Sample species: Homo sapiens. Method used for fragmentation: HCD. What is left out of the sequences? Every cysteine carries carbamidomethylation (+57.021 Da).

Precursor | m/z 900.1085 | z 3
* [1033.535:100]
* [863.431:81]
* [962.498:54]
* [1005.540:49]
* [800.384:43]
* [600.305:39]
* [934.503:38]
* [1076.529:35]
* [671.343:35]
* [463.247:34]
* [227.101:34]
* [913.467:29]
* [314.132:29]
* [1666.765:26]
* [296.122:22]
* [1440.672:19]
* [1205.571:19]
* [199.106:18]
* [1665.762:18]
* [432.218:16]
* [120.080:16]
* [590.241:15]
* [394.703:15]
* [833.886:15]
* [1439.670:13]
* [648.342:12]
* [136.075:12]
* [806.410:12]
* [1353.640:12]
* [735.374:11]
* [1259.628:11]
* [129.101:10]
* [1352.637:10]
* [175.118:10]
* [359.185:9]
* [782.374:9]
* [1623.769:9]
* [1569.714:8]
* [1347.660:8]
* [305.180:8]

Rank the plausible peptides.
RSLYQSAGVAPESFEYIEAHGTGTK
Match probability: 99%
Competing matches: nothing close

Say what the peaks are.
b10 = 1033.535 | b8 = 863.431 | b9 = 962.498 | a10 = 1005.540 | y8 = 800.384 | y6 = 600.305 | a9 = 934.503 | y10 = 1076.529 | y7 = 671.343 | y5 = 463.247 | int(PE) = 227.101 | y9 = 913.467 | int(PES) = 314.132 | y15 13C = 1666.765 | int(PES-H2O) = 296.122 | y13 13C = 1440.672 | y11 = 1205.571 | int(PE-CO) = 199.106 | y15 = 1665.762 | b8²⁺ = 432.218 | imm(F) = 120.080 | int(PESFE) = 590.241 | b7-H2O²⁺ = 394.703 | y13 = 1439.670 | b5 = 648.342 | imm(Y) = 136.075 | b7 = 806.410 | y12 13C = 1353.640 | b6 = 735.374 | b12 = 1259.628 | y1-H2O = 129.101 | y12 = 1352.637 | b6-H2O²⁺ = 359.185 | y8-H2O = 782.374 | y3 = 305.180

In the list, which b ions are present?
b5, b6, b7, b8, b9, b10 and b12.